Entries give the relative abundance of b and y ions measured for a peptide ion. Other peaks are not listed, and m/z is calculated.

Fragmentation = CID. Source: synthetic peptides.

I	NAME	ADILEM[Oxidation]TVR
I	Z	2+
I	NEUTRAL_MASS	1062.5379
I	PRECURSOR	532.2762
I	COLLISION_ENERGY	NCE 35
Ion m/z	relative abundance	assignment
175.1190	80	y1
187.0713	40	b2
261.6389	20	y4²⁺
274.1874	130	y2
300.1554	360	b3
375.2350	110	y3
382.7022	90	y6²⁺
413.2395	240	b4
439.2442	639	y7²⁺
496.7577	40	y8²⁺
522.2704	300	y4
542.2820	70	b5
651.3130	999	y5
689.3174	70	b6
764.3971	709	y6
790.3651	130	b7
877.4811	100	y7
889.4335	110	b8
$$$$

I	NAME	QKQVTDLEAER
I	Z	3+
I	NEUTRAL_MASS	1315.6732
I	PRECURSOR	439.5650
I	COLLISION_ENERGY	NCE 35
Ion m/z	relative abundance	assignment
129.0840	31	b2²⁺
175.1190	83	y1
188.1030	10	y3²⁺
252.6243	42	y4²⁺
257.1608	10	b2
293.1714	94	b5²⁺
304.1616	166	y2
309.1663	281	y5²⁺
350.6848	177	b6²⁺
366.6798	104	y6²⁺
375.1987	999	y3
385.2194	73	b3
407.2269	427	b7²⁺
417.2036	250	y7²⁺
466.7378	52	y8²⁺
471.7482	281	b8²⁺
484.2878	52	b4
504.2412	968	y4
507.2667	83	b9²⁺
530.7671	73	y9²⁺
571.7880	135	b10²⁺
585.3355	260	b5
594.8146	104	y10²⁺
617.3253	291	y5
700.3624	104	b6
732.3522	270	y6
813.4465	31	b7
833.4000	21	y7
$$$$

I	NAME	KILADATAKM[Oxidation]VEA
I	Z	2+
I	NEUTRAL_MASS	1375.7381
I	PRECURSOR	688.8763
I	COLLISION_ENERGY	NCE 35
Ion m/z	relative abundance	assignment
219.0975	24	y2
318.1660	24	y3
355.2704	36	b3
383.1942	83	y7²⁺
426.3075	166	b4
465.2014	48	y4
511.7448	12	y10²⁺
530.2970	83	b10²⁺
541.3344	357	b5
579.8312	606	b11²⁺
593.2963	131	y5
612.3715	404	b6
644.3525	999	b12²⁺
664.3334	131	y6
713.4192	119	b7
765.3811	178	y7
784.4564	178	b8
836.4182	369	y8
912.5513	178	b9
951.4452	262	y9
1059.5867	83	b10
1158.6552	190	b11
$$$$